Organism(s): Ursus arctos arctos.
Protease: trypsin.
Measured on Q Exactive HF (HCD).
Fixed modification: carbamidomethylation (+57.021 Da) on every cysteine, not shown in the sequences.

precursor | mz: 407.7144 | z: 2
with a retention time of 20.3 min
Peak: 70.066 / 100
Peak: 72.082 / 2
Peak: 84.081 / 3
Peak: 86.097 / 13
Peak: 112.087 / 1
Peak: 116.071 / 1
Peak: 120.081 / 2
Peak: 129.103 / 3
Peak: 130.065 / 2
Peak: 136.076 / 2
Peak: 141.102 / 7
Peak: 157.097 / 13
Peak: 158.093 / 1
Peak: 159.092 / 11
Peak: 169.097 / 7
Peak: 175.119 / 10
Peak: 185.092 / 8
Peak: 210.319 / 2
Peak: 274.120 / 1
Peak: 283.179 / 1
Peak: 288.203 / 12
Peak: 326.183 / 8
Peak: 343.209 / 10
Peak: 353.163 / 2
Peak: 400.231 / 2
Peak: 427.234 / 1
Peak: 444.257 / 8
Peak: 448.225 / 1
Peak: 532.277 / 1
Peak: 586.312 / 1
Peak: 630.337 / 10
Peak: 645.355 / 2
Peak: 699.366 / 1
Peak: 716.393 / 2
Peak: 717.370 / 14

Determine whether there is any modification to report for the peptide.
No, there is none to report.

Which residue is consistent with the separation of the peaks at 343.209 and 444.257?
Gap 101.048: threonine (T), residue mass 101.048.

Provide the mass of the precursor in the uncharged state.
Multiplying (m/z − 1.00728) by 2 gives a neutral mass of 813.414 Da.

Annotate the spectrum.
70.066  imm. P
112.087  imm. R-NH3
141.102  int(PA-CO)
157.097  a2
158.093  y1-NH3
159.092  imm. W
169.097  int(PA)
175.119  y1
185.092  b2
274.120  int(SW)
326.183  y3-NH3
343.209  y3
353.163  b3-H2O
427.234  y4-NH3
444.257  y4
630.337  y5
717.370  y6

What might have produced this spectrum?
PSWTPAR
Posterior probability: 0.99